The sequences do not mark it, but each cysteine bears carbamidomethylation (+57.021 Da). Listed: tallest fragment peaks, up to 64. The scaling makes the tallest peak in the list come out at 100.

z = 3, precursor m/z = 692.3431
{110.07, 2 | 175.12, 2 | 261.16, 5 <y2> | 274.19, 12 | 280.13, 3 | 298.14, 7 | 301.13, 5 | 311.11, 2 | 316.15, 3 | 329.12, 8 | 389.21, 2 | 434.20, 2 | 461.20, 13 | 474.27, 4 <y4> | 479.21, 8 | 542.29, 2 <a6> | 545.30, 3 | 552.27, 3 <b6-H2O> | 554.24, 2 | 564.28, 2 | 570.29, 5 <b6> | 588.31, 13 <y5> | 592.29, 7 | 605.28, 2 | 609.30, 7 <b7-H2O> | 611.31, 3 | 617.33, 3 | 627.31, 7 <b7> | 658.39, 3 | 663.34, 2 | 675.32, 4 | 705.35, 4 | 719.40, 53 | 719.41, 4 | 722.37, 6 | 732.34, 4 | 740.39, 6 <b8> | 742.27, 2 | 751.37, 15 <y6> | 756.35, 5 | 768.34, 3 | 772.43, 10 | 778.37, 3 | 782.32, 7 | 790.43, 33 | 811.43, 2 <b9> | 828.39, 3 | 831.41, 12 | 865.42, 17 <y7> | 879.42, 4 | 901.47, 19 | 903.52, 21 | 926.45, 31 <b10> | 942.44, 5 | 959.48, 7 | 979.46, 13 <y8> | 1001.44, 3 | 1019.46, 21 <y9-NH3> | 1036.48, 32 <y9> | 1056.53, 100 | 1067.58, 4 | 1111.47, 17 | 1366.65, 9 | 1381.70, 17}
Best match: LGPNSTGIADLGNNYNNVNK
Reliability: 99%
Matched intensity: 29% | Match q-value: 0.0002 | Precursor neutral mass: 2074.007 Da

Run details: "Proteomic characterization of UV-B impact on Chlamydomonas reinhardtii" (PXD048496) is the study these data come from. Taxonomy: Chlamydomonas reinhardtii. The protease used was trypsin. The peptides were measured on Q Exactive HF.